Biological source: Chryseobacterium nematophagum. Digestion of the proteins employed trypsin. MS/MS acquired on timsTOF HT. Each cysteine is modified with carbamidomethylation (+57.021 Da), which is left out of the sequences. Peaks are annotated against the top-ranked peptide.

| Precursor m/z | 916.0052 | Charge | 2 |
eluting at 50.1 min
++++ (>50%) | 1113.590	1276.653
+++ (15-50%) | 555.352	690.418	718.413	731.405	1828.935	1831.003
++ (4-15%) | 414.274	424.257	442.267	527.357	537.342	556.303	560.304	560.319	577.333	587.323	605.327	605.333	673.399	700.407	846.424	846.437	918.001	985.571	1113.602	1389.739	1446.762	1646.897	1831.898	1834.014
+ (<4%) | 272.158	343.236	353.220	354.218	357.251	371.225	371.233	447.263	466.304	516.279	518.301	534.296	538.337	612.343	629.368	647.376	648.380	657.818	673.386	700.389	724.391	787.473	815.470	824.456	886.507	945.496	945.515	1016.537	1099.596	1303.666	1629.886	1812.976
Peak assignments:
y7: 731.405
y8 +D: 846.437
y9 +V: 945.496
y10 +A: 1016.537
y11 +P: 1113.590
y12 +Y: 1276.653
y13 +I: 1389.739
y14 +G: 1446.762
b3 +IAS: 272.158
b5 +LG: 442.267
b6 +I: 555.352
b7 +Y: 718.413
b8 +P: 815.470
b9 +A: 886.507
b10 +V: 985.571
b5-H2O: 424.257
b6-H2O: 537.342
b7-H2O: 700.407
a5: 414.274
a6: 527.357
a7: 690.418
a8: 787.473
precursor: 1831.003
int LGIY: 447.263
Leading candidate: IASLGIYPAVDPLASTSR - high, 99%
Modifications: none
Molecular formula: C82H135N21O26
Explained intensity: 67%
Bond coverage: 9 of 17
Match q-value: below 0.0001
Measured neutral mass: 1829.996 Da
Order not fixed by the main ion series: I1-S3, P12-R18